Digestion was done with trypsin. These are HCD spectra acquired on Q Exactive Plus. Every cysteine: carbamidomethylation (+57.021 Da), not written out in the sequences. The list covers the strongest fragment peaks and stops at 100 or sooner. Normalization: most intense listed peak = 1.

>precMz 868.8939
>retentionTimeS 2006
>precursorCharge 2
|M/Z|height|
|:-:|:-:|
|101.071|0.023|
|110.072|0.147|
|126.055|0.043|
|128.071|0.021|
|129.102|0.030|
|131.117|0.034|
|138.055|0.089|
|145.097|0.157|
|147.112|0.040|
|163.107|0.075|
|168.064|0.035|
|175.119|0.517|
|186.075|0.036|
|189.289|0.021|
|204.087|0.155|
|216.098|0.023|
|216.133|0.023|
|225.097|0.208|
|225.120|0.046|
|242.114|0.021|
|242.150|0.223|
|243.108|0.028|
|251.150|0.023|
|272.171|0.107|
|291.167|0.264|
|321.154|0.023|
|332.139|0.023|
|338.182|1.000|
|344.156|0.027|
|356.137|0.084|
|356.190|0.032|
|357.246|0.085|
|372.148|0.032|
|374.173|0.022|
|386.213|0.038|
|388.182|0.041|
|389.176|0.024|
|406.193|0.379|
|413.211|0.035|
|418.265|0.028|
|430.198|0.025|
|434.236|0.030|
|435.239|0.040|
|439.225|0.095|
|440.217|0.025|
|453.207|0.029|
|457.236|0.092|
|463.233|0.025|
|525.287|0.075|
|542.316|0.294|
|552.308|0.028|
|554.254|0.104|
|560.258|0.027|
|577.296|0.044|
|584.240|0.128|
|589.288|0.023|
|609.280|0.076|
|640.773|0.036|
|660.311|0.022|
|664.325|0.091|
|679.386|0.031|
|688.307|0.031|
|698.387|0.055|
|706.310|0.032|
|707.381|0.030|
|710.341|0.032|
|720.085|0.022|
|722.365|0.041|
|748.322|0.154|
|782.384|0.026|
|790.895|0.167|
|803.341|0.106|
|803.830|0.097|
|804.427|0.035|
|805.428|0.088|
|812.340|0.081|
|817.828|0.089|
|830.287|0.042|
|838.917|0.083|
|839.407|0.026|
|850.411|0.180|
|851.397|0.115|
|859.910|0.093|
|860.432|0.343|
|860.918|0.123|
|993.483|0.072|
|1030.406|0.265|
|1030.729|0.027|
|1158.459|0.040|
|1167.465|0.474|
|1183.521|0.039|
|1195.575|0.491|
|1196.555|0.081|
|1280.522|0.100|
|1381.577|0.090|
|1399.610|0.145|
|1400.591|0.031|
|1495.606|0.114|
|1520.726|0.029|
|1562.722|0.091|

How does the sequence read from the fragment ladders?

Precursor m/z = 868.8939, charge = 2+, neutral mass = 1735.773 Da.

y ions: C-terminus first, starting mass water plus a proton (19.018):
y1 175.119: +156.101 = R
y2 338.182: +163.063 = Y
y3 453.207: +115.025 = D
y4 554.254: +101.047 = T
y(n) 710.341: +156.087 = a gap that may be R, or G + V (this step gives no order)
y(n) 1030.406: +320.065 = maybe C(+57.02) + C(+57.02)
y(n) 1167.465: +137.059 = H
Step from the last y ion to MH+: 569.32 = a gap, left open

b series, N-terminal end first, starting from the mass of a proton (1.007):
b2 242.150: +241.143 = a gap that may be L/I + Q (this step gives no order)
b3 356.190: +114.040 = N
b4 457.236: +101.046 = T
b6 707.381: +250.145 = a gap that may be H + L/I (this step gives no order)
b(n) 1183.521: +476.140 = a gap, left open
b(n) 1399.610: +216.089 = a gap that may be D + T, or E + S (this step gives no order)
How far from the last b ion to MH+ minus water? 319.16 = a gap that may be R + Y (this step gives no order)

Given the precursor mass, the b ion at 457.236 and the y ion at 1167.465 break bonds that are 113.09 apart: L/I

That gives <241.143>NTLH<320.065><156.087>TDYR; these steps do not settle the rest. Each L may be isoleucine.

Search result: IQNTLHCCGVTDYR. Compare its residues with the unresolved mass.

- IQ: calculated 241.143, observed 241.143
- C[Carbamidomethyl]C[Carbamidomethyl]: calculated 320.061, observed 320.065
- GV: calculated 156.090, observed 156.087
Calculated mass 1735.777 Da; observed 1735.773 Da.

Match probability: 0.99
Fragment annotation: {"y1": 175.119, "y2": 338.182, "y3": 453.207, "y4": 554.254, "y6": 710.341, "y8": 1030.406, "y9": 1167.465, "y9^2": 584.240, "y10^2": 640.773, "y11": 1381.577, "y12^2": 748.322, "y13^2": 812.340, "b2": 242.150, "b3": 356.190, "b4": 457.236, "b6": 707.381, "b10": 1183.521, "b12": 1399.610, "y2-NH3": 321.154, "y13-H2O^2": 803.341, "y13-NH3^2": 803.830, "b2-NH3": 225.120, "b4-H2O": 439.225, "b4-NH3": 440.217, "b5-H2O": 552.308, "a6": 679.386, "int(NT)": 216.098, "int(QN)": 243.108, "int(LH)": 251.150, "int(QNT)": 344.156, "immonium Q": 101.071, "immonium H": 110.072}